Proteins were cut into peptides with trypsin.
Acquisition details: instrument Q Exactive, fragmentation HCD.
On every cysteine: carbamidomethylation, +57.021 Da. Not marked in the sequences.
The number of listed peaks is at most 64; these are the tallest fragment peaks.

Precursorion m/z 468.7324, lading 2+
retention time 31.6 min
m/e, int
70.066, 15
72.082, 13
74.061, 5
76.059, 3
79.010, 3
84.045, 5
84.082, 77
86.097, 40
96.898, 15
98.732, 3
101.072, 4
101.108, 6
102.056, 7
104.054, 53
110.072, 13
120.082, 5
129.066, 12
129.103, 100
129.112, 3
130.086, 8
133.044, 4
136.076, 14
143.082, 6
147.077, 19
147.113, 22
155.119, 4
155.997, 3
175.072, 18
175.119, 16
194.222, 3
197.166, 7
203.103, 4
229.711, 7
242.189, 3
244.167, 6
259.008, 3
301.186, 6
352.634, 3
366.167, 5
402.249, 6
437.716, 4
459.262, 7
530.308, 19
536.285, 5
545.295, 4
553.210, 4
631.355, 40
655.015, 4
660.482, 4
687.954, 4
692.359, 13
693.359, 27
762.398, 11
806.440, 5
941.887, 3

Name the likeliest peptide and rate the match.
SSMTQNLR [99%]

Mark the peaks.
74.061 imm. T, 84.045 imm. Q-NH3, 86.097 imm. L/I, 101.072 imm. Q, 104.054 imm. M, 147.077 a(2), 175.072 b(2), 175.119 y(1), 402.249 y(3), 530.308 y(4), 631.355 y(5), 762.398 y(6)

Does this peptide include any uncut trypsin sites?
No missed cleavages.

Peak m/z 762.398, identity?
Peak at m/z 762.398, assigned y(6): the last 6 residues (MTQNLR), charge 1+.